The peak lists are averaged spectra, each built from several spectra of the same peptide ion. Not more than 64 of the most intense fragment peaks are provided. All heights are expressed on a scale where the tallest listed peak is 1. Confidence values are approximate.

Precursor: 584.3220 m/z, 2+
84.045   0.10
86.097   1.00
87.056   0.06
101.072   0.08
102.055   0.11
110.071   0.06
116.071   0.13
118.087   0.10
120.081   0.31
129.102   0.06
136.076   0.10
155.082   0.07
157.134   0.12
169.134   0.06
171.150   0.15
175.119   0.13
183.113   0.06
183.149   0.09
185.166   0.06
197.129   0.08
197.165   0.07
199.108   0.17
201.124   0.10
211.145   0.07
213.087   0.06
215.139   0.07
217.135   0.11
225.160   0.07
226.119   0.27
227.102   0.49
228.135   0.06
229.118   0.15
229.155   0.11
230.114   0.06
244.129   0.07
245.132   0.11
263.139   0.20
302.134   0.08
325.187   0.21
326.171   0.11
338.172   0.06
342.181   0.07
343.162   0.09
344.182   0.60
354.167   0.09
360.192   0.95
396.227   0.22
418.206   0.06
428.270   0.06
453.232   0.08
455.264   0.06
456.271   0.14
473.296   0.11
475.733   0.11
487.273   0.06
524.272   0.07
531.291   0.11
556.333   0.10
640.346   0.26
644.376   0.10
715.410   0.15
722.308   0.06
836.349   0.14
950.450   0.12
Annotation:
175.12	y1
418.21	y3
531.29	y4
644.38	y5
715.41	y6
354.17	b3
453.23	b4
524.27	b5
84.05	a1
197.13	a2
326.17	a3
86.10	imm(L/I)
87.06	imm(N)
102.06	imm(E)
Peptide: E[Glu->pyro-Glu]LEVALLENR, 99%
Modified residues: cyclisation to pyroglutamate on E1; Chemical formula: C51H86N14O17; Theoretical neutral mass: 1166.6295 Da; Bonds covered: 6 of 9; Source protein: Porphobilinogen deaminase (hemC, P06983); Position in protein: 65-74; Species: Escherichia coli; Stretches of unproven order: E1-E3, E8-N9

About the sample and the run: Sample organism: Escherichia coli. The technique used to fragment the peptides was HCD.